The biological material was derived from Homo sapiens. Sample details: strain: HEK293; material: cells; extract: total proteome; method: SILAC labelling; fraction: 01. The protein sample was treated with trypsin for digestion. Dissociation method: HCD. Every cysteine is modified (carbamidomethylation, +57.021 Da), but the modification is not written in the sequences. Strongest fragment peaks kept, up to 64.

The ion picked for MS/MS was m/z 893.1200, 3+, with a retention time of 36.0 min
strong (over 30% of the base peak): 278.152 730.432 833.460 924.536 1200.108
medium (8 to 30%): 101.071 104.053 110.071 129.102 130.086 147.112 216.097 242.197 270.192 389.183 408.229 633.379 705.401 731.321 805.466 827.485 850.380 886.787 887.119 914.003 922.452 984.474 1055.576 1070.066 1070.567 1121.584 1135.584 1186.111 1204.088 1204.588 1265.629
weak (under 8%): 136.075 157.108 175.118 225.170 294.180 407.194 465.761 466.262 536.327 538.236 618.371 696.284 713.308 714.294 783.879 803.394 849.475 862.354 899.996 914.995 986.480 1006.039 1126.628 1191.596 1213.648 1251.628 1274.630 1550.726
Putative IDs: {"RIPPPGSQPPVLNTSREPSQMEMK selected as M+1": "90%"}
Chemical formula: C114H190N34O36S2
Bond coverage: 13 of 23
Protein: Protein PRRC2B (PRRC2B, Q5JSZ5)
Position in protein: 2111-2134
Organism: Homo sapiens
Measured neutral mass: 2676.338 Da (M+1 peak)
Order taken from the database: R1-I2, P3-G6, P10-V11, L12-R16, P18-S19
Peak assignments:
  147.112 y1
  278.152 y2
  407.194 y3
  538.236 y4
  850.380 y7
  1550.726 y13
  922.452 y16²⁺
  986.480 y17²⁺
  1204.088 y22²⁺
  270.192 b2
  618.371 b6
  705.401 b7
  833.460 b8
  465.761 b9²⁺
  1126.628 b11
  849.475 b16²⁺
  914.003 b17²⁺
  1006.039 b19²⁺
  1070.066 b20²⁺
  1135.584 b21²⁺
  1200.108 b22²⁺
  1265.629 b23²⁺
  129.102 y1-H2O
  130.086 y1-NH3
  389.183 y3-H2O
  1251.628 y23-H2O²⁺
  175.118 b3-H2O²⁺
  408.229 b8-H2O²⁺
  1191.596 b22-NH3²⁺
  242.197 a2
  805.466 a8
  886.787 parent-H2O³⁺
  887.119 parent-NH3³⁺
  216.097 internal-SQ
  294.180 internal-PPV
  101.071 imm(Q)
  104.053 imm(M)
  466.262 b9²⁺ M+1
  1070.567 b20²⁺ M+1
  1204.588 y22²⁺ M+1